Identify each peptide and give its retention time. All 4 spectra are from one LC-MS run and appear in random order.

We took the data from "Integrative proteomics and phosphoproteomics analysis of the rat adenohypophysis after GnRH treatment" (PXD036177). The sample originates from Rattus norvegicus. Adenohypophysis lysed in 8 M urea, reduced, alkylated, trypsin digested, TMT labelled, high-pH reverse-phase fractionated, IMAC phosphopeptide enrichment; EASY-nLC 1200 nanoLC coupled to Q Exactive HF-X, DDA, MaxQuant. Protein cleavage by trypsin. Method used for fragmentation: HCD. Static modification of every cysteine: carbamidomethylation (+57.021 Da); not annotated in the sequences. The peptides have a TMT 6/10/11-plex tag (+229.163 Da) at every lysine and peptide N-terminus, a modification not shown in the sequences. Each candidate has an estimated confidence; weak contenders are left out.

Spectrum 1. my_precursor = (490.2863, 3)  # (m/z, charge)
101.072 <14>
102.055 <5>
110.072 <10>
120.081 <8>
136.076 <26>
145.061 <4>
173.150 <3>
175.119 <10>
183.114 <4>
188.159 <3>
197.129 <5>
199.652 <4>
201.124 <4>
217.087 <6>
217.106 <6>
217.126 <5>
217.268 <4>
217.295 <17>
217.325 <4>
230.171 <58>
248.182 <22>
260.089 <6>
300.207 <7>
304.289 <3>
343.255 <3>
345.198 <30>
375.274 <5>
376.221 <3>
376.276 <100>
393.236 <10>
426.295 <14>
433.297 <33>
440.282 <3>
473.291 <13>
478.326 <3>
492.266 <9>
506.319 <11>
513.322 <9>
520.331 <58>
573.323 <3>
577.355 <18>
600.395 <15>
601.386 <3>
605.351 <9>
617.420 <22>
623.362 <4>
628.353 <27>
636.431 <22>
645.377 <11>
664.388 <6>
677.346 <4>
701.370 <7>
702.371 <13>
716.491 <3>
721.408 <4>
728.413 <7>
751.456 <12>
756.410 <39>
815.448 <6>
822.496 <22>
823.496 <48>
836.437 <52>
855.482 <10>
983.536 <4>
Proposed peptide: YIASGDISGK
How sure: 99%
Fragment assignments:
136.08  Y immonium
230.17  cleaved tag
260.09  internal-SGD
376.28  y1
393.24  b1
433.30  y2
478.33  a2
506.32  b2
520.33  y3
577.36  b3
664.39  b4
721.41  b5
836.44  b6
RT: 32.1 min

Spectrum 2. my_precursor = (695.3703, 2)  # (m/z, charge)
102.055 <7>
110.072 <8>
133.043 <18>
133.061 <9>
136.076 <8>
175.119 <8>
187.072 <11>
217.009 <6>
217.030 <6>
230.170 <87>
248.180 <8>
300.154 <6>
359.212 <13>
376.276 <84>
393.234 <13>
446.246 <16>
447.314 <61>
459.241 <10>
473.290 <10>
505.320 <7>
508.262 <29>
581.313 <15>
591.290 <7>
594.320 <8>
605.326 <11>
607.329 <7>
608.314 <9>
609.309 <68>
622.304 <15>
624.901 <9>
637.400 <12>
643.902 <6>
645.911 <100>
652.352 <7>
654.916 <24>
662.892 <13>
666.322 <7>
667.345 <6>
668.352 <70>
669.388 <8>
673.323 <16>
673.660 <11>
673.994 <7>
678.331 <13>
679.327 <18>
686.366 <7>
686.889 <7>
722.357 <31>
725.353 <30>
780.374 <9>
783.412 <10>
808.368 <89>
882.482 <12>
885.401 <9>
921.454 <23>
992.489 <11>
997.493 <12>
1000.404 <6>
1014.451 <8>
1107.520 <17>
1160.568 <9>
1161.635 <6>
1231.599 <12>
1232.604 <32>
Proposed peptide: YDVDYEK
How sure: 98%
Fragment assignments:
102.06  E immonium
136.08  Y immonium
230.17  cleaved tag
376.28  y1
393.23  b1
505.32  y2
508.26  b2
607.33  b3
686.37  parent-H2O^2+
722.36  b4
783.41  y4
882.48  y5
RT: 28.7 min

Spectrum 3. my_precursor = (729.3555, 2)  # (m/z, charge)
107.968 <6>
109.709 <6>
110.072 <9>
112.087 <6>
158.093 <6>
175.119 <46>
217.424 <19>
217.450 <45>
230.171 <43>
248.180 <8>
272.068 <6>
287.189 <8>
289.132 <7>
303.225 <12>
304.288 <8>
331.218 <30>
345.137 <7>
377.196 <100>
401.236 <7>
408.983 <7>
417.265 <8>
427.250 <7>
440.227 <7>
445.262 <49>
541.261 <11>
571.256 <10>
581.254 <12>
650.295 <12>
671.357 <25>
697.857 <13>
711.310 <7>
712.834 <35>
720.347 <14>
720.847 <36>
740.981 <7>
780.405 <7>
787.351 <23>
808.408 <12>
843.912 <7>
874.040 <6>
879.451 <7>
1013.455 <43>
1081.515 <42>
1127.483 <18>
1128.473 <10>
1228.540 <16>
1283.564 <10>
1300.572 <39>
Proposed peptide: TNPEHASDAMR
How sure: 99%
Fragment assignments:
110.07  H immonium
112.09  R-NH3 immonium
158.09  y1-NH3
175.12  y1
230.17  cleaved tag
289.13  y2-NH3
303.23  a1
331.22  b1
377.20  y3
417.27  a2
427.25  b2-H2O
440.23  b6^2+
445.26  b2
541.26  b8^2+
650.30  y6
671.36  b4
720.35  parent-H2O^2+
720.85  parent-NH3^2+
787.35  y7
808.41  b5
879.45  b6
1013.46  y9
1081.52  b8
1127.48  y10
RT: 10.6 min

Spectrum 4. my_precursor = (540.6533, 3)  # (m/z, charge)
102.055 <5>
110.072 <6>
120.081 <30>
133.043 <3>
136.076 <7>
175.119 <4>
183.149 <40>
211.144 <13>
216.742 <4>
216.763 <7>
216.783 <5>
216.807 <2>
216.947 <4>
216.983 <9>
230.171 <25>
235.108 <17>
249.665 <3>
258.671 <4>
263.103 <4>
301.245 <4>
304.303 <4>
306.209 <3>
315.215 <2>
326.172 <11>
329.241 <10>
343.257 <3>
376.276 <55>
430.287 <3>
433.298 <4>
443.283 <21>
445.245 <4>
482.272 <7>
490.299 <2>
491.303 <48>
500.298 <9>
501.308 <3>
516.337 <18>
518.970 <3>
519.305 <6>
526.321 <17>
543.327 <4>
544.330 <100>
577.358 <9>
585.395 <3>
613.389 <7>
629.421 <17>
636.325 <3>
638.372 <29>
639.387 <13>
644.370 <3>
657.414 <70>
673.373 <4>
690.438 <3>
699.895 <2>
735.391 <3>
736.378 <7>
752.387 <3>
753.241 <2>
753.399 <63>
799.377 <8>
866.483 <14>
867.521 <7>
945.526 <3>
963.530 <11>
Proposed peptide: VNTLPLN[Deamidated]FDK
How sure: 99%
Fragment assignments:
120.08  F immonium
183.15  internal-LP-CO
211.14  internal-LP
230.17  cleaved tag
235.11  internal-N[Deamidated]F-CO
263.10  internal-N[Deamidated]F
301.25  a1
326.17  internal-PLN[Deamidated]
329.24  b1
376.28  y1
443.28  b2
482.27  y6^2+
491.30  y2
516.34  a3
526.32  b3-H2O
544.33  b3
629.42  a4
638.37  y3
657.41  b4
735.39  y4-H2O
736.38  y4-NH3
753.40  y4
866.48  y5
945.53  y6-H2O
963.53  y6
RT: 46.9 min